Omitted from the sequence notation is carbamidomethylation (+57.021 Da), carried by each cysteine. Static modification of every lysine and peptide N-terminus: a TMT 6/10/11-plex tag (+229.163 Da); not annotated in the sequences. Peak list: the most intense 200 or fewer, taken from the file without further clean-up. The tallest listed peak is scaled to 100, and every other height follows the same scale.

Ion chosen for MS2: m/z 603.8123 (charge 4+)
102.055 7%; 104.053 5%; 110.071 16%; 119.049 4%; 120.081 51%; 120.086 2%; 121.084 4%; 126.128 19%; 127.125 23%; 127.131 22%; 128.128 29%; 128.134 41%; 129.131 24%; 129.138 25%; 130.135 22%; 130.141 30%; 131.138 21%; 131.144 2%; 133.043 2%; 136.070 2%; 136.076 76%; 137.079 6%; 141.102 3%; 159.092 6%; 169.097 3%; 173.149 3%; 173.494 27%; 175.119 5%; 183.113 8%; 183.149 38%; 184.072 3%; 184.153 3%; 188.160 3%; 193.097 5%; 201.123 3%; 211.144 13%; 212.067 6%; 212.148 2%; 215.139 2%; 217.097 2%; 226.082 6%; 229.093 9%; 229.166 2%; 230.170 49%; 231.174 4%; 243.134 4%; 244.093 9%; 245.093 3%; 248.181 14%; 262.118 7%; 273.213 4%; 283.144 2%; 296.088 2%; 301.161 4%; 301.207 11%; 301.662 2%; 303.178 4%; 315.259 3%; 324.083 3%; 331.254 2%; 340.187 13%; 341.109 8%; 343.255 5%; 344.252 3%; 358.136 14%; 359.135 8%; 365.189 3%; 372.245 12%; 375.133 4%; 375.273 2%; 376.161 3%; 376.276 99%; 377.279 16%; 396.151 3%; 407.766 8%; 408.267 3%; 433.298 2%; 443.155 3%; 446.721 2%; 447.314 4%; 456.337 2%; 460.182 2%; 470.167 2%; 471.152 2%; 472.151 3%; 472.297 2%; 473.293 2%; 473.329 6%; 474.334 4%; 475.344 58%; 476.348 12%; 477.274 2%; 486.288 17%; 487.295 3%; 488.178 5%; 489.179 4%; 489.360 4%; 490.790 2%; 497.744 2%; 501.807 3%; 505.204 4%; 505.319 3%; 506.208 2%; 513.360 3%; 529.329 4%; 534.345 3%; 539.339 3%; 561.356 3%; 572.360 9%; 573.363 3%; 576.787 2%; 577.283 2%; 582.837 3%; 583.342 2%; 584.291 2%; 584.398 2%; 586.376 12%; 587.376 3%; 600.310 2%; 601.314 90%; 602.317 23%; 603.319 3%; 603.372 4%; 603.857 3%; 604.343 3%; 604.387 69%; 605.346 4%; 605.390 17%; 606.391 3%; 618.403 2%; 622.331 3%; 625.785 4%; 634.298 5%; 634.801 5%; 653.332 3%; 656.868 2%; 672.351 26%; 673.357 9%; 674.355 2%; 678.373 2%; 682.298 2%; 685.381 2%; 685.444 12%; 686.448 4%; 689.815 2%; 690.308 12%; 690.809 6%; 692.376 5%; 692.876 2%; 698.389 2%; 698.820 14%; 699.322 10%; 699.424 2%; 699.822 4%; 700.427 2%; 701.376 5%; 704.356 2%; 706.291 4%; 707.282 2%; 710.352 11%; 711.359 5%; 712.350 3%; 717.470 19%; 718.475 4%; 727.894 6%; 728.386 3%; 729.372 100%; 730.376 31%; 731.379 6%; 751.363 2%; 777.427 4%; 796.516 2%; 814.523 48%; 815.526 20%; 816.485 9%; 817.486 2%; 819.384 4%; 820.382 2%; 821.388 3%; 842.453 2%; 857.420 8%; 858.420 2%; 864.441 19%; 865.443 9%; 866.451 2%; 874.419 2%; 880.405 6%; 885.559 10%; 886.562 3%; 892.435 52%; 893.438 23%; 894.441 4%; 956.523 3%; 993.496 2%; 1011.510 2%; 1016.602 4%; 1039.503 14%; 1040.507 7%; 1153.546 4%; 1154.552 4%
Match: AANDAGYFNNEMAPIEVK, probability 0.99
Modifications: only the fixed ones
Mass error: +0.2 ppm
Intensity explained: 72%
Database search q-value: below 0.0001
Protein: Acetyl-CoA acyltransferase 2 (ACAA2, A0A8D0NUH5)
Taxon: Sus scrofa
Order not fixed by the main ion series: N10-E11, I15-E16
Matched peaks: 376.276 = y1 +K, 475.344 = y2 +V, 717.470 = y4 +IE, 814.523 = y5 +P, 407.766 = y5++, 885.559 = y6 +A, 1016.602 = y7 +M, 301.207 = b1 +A, 372.245 = b2 +A, 486.288 = b3 +N, 601.314 = b4 +D, 672.351 = b5 +A, 729.372 = b6 +G, 892.435 = b7 +Y, 1039.503 = b8 +F, 1153.546 = b9 +N, 586.376 = y3-H2O, 796.516 = y5-H2O, 584.291 = b4-NH3, 712.350 = b6-NH3, 874.419 = b7-H2O, 273.213 = a1, 344.252 = a2, 701.376 = a6, 864.441 = a7, 1011.510 = a8, 141.102 = int. AP-CO, 169.097 = int. AP, 183.149 = int. PI-CO, 211.144 = int. PI, 215.139 = int. IE-CO, 226.082 = int. NE-H2O, 229.093 = int. NN, 243.134 = int. IE, 244.093 = int. NE, 262.118 = int. FN, 340.187 = int. PIE, 358.136 = int. NNE, 375.133 = int. NEM, 376.161 = int. FNN, 489.179 = int. NNEM, 505.204 = int. FNNE, 102.055 = Imm-E, 104.053 = Imm-M, 120.081 = Imm-F, 136.076 = Imm-Y, 230.170 = whole tag, 126.128 = reporter ion, 127.125 = reporter ion, 127.131 = reporter ion, 128.128 = reporter ion, 128.134 = reporter ion, 129.131 = reporter ion, 129.138 = reporter ion, 130.135 = reporter ion, 130.141 = reporter ion, 131.138 = reporter ion, 131.144 = reporter ion, 121.084 = Imm-F iso1, 137.079 = Imm-Y iso1, 184.153 = int. PI-CO iso1, 212.148 = int. PI iso1, 231.174 = whole tag iso1, 245.093 = int. NE iso1, 377.279 = y1 iso1, 408.267 = y5++ iso1, 476.348 = y2 iso1, 487.295 = b3 iso1, 506.208 = int. FNNE iso1, 587.376 = y3-H2O iso1, 602.317 = b4 iso1, 603.319 = b4 iso2, 673.357 = b5 iso1, 674.355 = b5 iso2, 718.475 = y4 iso1, 730.376 = b6 iso1, 731.379 = b6 iso2, 815.526 = y5 iso1, 865.443 = a7 iso1, 866.451 = a7 iso2, 886.562 = y6 iso1, 893.438 = b7 iso1, 894.441 = b7 iso2, 1040.507 = b8 iso1, 1154.552 = b9 iso1

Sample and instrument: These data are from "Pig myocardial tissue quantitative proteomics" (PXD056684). Organism(s): Sus scrofa domesticus. Recorded for this sample: strain: Large White; material: myocardial tissue. The peptides come from proteins digested with trypsin. Mass spectrometer Orbitrap Fusion, fragmentation HCD.